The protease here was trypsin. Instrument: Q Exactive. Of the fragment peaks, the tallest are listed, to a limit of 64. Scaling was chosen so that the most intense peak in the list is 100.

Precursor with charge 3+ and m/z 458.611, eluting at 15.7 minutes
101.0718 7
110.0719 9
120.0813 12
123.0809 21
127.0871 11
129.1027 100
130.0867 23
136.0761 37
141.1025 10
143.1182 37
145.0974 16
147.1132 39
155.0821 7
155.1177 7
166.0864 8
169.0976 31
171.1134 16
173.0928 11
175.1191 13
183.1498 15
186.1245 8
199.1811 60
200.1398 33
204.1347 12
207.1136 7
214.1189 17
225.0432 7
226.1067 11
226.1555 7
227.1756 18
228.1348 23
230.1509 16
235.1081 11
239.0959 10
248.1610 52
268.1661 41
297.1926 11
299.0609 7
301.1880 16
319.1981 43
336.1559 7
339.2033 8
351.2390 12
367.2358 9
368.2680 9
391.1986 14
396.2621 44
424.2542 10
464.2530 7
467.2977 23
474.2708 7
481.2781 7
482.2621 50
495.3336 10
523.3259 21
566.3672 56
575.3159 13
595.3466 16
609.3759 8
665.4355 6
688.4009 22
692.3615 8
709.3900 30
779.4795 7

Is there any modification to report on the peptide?
No, nothing to report.

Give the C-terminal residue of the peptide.
It is lysine (K).

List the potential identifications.
AVKPAVVNIYATK
ID confidence: 99%

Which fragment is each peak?
129.1027  y1-H2O
130.0867  y1-NH3
136.0761  Imm-Y
141.1025  b3-H2O++
143.1182  a2
145.0974  internal-AT-CO
147.1132  y1
155.0821  internal-AT-H2O
169.0976  internal-PA
171.1134  b2
173.0928  internal-AT
186.1245  internal-VN-CO
200.1398  internal-NI-CO
207.1136  internal-YA-CO
214.1189  internal-VN
226.1555  internal-KP
228.1348  internal-NI
230.1509  y2-H2O
235.1081  internal-YA
248.1610  y2
268.1661  internal-PAV
297.1926  internal-KPA
301.1880  y3-H2O
319.1981  y3
336.1559  internal-YAT
367.2358  internal-PAVV
368.2680  a4
391.1986  internal-NIY
396.2621  b4
464.2530  y4-H2O
467.2977  b5
481.2781  internal-PAVVN
482.2621  y4
566.3672  b6
595.3466  y5
665.4355  b7
692.3615  y6-NH3
709.3900  y6
779.4795  b8

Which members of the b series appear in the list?
b2, b4, b5, b6, b7 and b8.

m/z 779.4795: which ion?
m/z 779.4795 is identified as b8, representing the first 8 residues (AVKPAVVN), charge 1+.

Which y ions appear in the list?
y1, y2, y3, y4, y5 and y6.

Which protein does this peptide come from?
Putative periplasmic serine endoprotease DegP-like (NITMOv2_3472, A0A0K2GG75), residues 80 to 92.